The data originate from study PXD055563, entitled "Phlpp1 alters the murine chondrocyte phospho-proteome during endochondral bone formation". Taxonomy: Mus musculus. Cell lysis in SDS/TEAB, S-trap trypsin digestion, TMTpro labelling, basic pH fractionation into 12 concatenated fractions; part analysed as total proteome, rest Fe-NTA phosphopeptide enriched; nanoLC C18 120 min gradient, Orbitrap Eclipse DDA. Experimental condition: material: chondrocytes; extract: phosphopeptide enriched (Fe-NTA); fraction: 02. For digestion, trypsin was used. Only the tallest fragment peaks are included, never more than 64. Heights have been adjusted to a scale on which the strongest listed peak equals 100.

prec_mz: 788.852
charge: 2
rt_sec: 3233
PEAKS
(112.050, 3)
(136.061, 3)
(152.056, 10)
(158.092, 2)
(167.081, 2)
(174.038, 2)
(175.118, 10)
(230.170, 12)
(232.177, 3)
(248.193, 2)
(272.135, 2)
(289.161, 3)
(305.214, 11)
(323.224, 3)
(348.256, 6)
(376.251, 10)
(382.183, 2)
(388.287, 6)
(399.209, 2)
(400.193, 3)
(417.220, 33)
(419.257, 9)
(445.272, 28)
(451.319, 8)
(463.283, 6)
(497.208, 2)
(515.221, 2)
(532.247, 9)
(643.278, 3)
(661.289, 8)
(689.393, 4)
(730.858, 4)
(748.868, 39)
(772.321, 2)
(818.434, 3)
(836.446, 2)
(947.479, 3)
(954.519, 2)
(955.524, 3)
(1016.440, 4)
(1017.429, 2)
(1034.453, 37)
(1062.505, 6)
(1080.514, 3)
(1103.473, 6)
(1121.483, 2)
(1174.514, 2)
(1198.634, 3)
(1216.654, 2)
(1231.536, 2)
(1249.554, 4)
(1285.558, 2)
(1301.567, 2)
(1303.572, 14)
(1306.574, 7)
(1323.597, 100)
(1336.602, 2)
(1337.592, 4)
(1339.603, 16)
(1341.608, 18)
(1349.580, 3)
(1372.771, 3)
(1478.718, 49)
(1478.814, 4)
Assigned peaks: 175.118 -> y1, 289.161 -> y2, 417.220 -> y3, 532.247 -> y4, 661.289 -> y5, 1034.453 -> y8, 376.251 -> b1, 158.092 -> y1-NH3, 272.135 -> y2-NH3, 399.209 -> y3-H2O, 400.193 -> y3-NH3, 515.221 -> y4-NH3, 643.278 -> y5-H2O, 772.321 -> y6-H2O, 1016.440 -> y8-H2O, 1017.429 -> y8-NH3, 1103.473 -> y9-H3PO4, 445.272 -> b2-H3PO4, 689.393 -> b4-H3PO4, 818.434 -> b5-H3PO4, 947.479 -> b6-H3PO4, 1062.505 -> b7-H3PO4, 348.256 -> a1, 305.214 -> cleaved tag
Proposed peptide: [+304.2071]-AS[+79.9663]PFEEDQNR
Probability correct: 0.99
PTMs: a TMTpro tag on the N-terminus and phosphorylation on S2 | Molecular formula: C57[13C]7H99N16[15N]2O26P | Theoretical neutral mass: 1575.6891 Da | Matched intensity: 35% | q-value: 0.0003 | From protein: Pumilio homolog 2 (Pum2, Q80U58) | Position in protein: 135-144 | Observed mass: 1575.689 Da | Residues whose order the peaks leave open: P3-E5